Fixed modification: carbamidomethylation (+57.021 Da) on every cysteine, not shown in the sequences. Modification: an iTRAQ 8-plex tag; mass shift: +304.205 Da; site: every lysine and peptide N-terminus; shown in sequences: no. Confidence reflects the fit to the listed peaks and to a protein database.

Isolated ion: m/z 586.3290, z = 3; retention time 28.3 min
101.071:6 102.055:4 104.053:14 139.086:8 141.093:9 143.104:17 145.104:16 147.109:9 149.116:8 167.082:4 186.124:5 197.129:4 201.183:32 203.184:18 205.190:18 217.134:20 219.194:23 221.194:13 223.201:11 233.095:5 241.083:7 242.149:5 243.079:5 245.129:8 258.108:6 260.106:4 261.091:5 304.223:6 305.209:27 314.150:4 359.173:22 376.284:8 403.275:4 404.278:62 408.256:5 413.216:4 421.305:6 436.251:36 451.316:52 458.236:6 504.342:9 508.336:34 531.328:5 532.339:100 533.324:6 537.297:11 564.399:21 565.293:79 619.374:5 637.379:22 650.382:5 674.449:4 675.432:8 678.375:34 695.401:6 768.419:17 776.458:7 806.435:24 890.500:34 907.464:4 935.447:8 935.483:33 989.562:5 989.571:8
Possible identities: {"VQPFNVMEGK": 0.99}
Theoretical neutral mass: 1755.9803 Da
Precursor error: -8.6 ppm
Residues the ladder does not order: P3-F4
Fragment ions:
101.071 6 imm. Q
102.055 4 imm. E
104.053 14 imm. M
139.086 8 ?
141.093 9 ?
143.104 17 ?
145.104 16 ?
147.109 9 ?
149.116 8 ?
167.082 4 ?
186.124 5 ?
197.129 4 ?
201.183 32 ?
203.184 18 ?
205.190 18 ?
217.134 20 ?
219.194 23 ?
221.194 13 ?
223.201 11 ?
233.095 5 ?
241.083 7 ?
242.149 5 ?
243.079 5 ?
245.129 8 ?
258.108 6 ?
260.106 4 ?
261.091 5 ?
304.223 6 ?
305.209 27 intact tag
314.150 4 ?
359.173 22 internal PFN
376.284 8 a1
403.275 4 ?
404.278 62 b1
408.256 5 ?
413.216 4 ?
421.305 6 ?
436.251 36 ?
451.316 52 y1
458.236 6 internal PFNV
504.342 9 a2
508.336 34 y2
531.328 5 ?
532.339 100 b2
533.324 6 ?
537.297 11 ?
564.399 21 ?
565.293 79 ?
619.374 5 y3-H2O
637.379 22 y3
650.382 5 ?
674.449 4 ?
675.432 8 ?
678.375 34 ?
695.401 6 ?
768.419 17 y4
776.458 7 b4
806.435 24 ?
890.500 34 b5
907.464 4 ?
935.447 8 ?
935.483 33 ?
989.562 5 ?
989.571 8 b6

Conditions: Sample: Felis catus. The sample: time: 7 days post-infection. Digestion protease: trypsin. Acquisition instrument: TripleTOF 5600.